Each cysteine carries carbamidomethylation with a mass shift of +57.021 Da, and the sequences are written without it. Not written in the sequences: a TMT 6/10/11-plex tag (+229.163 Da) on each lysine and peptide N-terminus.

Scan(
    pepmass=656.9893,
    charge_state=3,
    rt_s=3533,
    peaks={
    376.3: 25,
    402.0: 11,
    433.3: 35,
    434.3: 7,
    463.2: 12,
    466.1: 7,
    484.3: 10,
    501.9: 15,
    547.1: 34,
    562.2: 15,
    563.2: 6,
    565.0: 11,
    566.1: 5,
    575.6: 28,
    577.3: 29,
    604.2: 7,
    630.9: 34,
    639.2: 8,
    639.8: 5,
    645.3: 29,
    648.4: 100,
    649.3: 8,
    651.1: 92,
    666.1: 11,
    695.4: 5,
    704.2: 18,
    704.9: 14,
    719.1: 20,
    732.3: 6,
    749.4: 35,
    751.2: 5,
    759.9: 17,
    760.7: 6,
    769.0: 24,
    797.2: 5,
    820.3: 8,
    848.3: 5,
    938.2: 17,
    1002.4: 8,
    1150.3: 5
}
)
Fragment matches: 376.3 (y1+ +K); 433.3 (y2+ +G); 562.2 (y3+ +E); 820.3 (y6+ +GNS); 484.3 (y7++ +F); 577.3 (y9++ +DA); 466.1 (b7++); 1002.4 (b8+ +A); 501.9 (b8++); 575.6 (b9++ +F); 704.2 (b12++ +GNS); 769.0 (b13++ +E); 797.2 (b14++ +G); 695.4 (b12-H2O++); 759.9 (b13-H2O++); 651.1 (parent-H2O+++); 434.3 (y2+ 13C); 563.2 (y3+ 13C)
Candidates, best first: {"DSPGETDAFGNSEGK": "secure, 99%"}
Chemical formula: C77[13C]8H131N19[15N]2O32 | Calculated monoisotopic mass: 1967.9478 Da | Mass error: -0.9 ppm | Share of listed intensity explained: 47% | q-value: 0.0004 | Protein: Glutaminase kidney isoform, mitochondrial (Gls, D3Z7P3) | Location: 112-126 | Species: Mus musculus | Precursor neutral mass: 1967.946 Da | Stretches of unproven order: D1-T6, G10-S12

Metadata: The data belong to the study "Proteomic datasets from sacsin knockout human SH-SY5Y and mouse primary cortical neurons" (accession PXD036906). The sample derives from Mus musculus. Protease for the digest: trypsin. Fragmentation by CID. Low-resolution MS/MS; allow 0.5 m/z on fragment masses.